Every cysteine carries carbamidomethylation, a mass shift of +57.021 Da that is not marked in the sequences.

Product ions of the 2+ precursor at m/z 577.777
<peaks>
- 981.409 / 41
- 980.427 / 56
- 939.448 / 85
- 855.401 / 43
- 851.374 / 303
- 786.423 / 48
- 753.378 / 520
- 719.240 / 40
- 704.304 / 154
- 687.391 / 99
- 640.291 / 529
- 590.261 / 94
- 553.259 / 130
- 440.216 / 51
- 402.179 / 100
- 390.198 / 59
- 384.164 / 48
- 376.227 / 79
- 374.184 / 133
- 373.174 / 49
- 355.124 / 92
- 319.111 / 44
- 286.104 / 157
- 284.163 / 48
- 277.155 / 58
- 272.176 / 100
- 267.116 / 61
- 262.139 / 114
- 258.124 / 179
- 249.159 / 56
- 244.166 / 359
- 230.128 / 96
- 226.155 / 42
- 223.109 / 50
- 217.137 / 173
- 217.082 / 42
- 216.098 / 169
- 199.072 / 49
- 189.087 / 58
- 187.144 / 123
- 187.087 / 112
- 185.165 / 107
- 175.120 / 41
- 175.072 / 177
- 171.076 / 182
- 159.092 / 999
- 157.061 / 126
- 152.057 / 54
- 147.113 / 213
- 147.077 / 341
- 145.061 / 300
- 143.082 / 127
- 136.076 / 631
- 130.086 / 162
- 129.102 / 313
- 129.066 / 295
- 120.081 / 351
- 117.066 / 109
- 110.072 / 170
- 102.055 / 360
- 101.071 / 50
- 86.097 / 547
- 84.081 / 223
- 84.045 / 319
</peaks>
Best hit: SGAWLSYQDK, probability 0.99
Mods: none; Chemical formula: C52H75N13O17; Share of listed intensity explained: 58%; Source protein: Protein RecA (recA, P42445); Residues: 289-298; Observed mass: 1153.539 Da
Fragment annotation:
<peaks>
- 981.409 / 41 ?
- 980.427 / 56 ?
- 939.448 / 85 y7
- 855.401 / 43 ?
- 851.374 / 303 ?
- 786.423 / 48 ?
- 753.378 / 520 y6
- 719.240 / 40 ?
- 704.304 / 154 ?
- 687.391 / 99 ?
- 640.291 / 529 y5
- 590.261 / 94 ?
- 553.259 / 130 y4
- 440.216 / 51 ?
- 402.179 / 100 b4
- 390.198 / 59 y3
- 384.164 / 48 b4-H2O
- 376.227 / 79 ?
- 374.184 / 133 a4
- 373.174 / 49 y3-NH3
- 355.124 / 92 ?
- 319.111 / 44 ?
- 286.104 / 157 ?
- 284.163 / 48 ?
- 277.155 / 58 ?
- 272.176 / 100 ?
- 267.116 / 61 ?
- 262.139 / 114 y2
- 258.124 / 179 int. AW
- 249.159 / 56 ?
- 244.166 / 359 ?
- 230.128 / 96 int. AW-CO
- 226.155 / 42 ?
- 223.109 / 50 ?
- 217.137 / 173 ?
- 217.082 / 42 ?
- 216.098 / 169 b3
- 199.072 / 49 ?
- 189.087 / 58 ?
- 187.144 / 123 ?
- 187.087 / 112 ?
- 185.165 / 107 ?
- 175.120 / 41 ?
- 175.072 / 177 ?
- 171.076 / 182 ?
- 159.092 / 999 imm. W
- 157.061 / 126 ?
- 152.057 / 54 ?
- 147.113 / 213 y1
- 147.077 / 341 ?
- 145.061 / 300 b2
- 143.082 / 127 ?
- 136.076 / 631 imm. Y
- 130.086 / 162 y1-NH3
- 129.102 / 313 y1-H2O
- 129.066 / 295 int. GA
- 120.081 / 351 ?
- 117.066 / 109 a2
- 110.072 / 170 ?
- 102.055 / 360 ?
- 101.071 / 50 imm. Q
- 86.097 / 547 imm. L/I
- 84.081 / 223 imm. K-NH3
- 84.045 / 319 imm. Q-NH3
</peaks>

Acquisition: Recorded for this sample: organism: Helicobacter pylori. Peptides were produced with trypsin as the protease.